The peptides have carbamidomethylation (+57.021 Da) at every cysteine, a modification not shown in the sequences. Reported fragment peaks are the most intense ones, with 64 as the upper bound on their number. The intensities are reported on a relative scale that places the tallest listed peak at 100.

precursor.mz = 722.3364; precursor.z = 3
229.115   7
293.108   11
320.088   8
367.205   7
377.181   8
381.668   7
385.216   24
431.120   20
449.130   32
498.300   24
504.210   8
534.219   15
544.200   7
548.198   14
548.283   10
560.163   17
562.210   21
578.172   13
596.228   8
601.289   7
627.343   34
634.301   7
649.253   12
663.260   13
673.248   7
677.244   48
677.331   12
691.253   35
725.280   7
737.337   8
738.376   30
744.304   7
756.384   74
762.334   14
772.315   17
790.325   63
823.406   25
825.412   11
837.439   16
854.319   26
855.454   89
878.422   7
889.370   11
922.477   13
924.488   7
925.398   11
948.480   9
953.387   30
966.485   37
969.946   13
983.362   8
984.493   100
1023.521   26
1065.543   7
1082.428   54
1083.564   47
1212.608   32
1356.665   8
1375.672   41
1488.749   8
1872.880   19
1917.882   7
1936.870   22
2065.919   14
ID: VEGDM(+15.99)EIYEVEVEELHTK (near certain)
Calculated monoisotopic mass: 2163.9882 Da
Error: -0.4 ppm
Intensity explained: 68%
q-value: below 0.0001
Protein: Zona pellucida sperm-binding protein 4-like (LOC116065541, A0A8D0A457)
Location: 242-259
Order not shown by the fragments: G3-M5, H16-K18
Annotation: 229.115 (b2), 320.088 (internal-GDM(+15.99)), 367.205 (y3-H2O), 385.216 (y3), 449.130 (internal-EGDM(+15.99)), 498.300 (y4), 548.198 (b5), 627.343 (y5), 677.244 (b6), 738.376 (y6-H2O), 756.384 (y6), 762.334 (a7), 772.315 (b7-H2O), 790.325 (b7), 837.439 (y7-H2O), 855.454 (y7), 925.398 (a8), 953.387 (b8), 966.485 (y8-H2O), 984.493 (y8), 1065.543 (y9-H2O), 1082.428 (b9), 1083.564 (y9), 1212.608 (y10), 1375.672 (y11), 1488.749 (y12), 1872.880 (y16-CH4SO), 1936.870 (y16), 2065.919 (y17)
Likely also present: ADAYTVFQNVGMK [z=2] - 548.283 (y5), 823.406 (y7), 922.477 (y8), 1023.521 (y9)

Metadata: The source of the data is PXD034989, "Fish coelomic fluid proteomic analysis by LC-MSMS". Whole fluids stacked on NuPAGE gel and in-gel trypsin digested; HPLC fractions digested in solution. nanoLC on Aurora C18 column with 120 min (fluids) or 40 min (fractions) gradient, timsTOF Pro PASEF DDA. Enzymatic digestion was performed using trypsin. Source instrument: timsTOF Pro.